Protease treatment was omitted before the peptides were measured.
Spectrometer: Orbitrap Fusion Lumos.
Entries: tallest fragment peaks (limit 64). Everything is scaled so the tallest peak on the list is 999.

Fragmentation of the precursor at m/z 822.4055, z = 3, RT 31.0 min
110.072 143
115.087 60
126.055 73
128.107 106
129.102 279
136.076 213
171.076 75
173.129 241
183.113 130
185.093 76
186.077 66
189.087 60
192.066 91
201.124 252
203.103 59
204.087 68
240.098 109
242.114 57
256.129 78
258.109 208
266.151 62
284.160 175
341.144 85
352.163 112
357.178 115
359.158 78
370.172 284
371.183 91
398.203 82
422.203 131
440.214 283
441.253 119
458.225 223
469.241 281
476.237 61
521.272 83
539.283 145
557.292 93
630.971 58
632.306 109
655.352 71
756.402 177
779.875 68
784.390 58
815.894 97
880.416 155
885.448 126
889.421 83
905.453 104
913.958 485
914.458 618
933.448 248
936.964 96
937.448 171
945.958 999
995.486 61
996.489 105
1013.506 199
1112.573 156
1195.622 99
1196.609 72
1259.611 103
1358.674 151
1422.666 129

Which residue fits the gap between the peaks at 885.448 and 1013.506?
The observed gap, 128.058, agrees with the residue mass of glutamine (Q), 128.059.

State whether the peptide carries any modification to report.
Yes, this peptide carries oxidation on M13.

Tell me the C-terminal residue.
Leucine or isoleucine (L/I)

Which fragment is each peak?
imm H 110.072, imm Y 136.076, int. TS-H2O 171.076, a_2 173.129, b_2-H2O 183.113, int. TT-H2O 185.093, int. TS 189.087, b_2 201.124, int. TT 203.103, int. QE-H2O 240.098, int. PGS 242.114, int. QE 258.109, b_3-H2O 284.160, int. QET-H2O 341.144, int. VQE 357.178, int. QET 359.158, int. PGSQ 370.172, y_3 398.203, b_5-H2O 458.225, int. PGSQV 469.241, b_5 476.237, b_6-H2O 557.292, int. PGSQVY 632.306, y_5 655.352, y_6 756.402, y_7 885.448, y_16-CH4SO++ 913.958, y_16-CH4SO++ 13C 914.458, y_16-H2O++ 936.964, y_16-NH3++ 937.448, y_16++ 945.958, y_17++ 995.486, y_8-NH3 996.489, y_8 1013.506, y_9 1112.573, y_10 1259.611, y_11-CH4SO 1358.674, y_11 1422.666

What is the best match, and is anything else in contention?
VTTSSVPGSQVYM[Oxidation]VQETRTHEI (0.99)

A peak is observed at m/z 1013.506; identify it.
It is y_8 at m/z 1013.506: the last 8 residues (QETRTHEI), charge 1+.

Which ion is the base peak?
m/z: 945.958 | Ion: y_16++ | Description: the last 16 residues (PGSQVYMVQETRTHEI), charge 2+

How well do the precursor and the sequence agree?
Theoretical m/z = 822.4041, thus error = +1.7 ppm.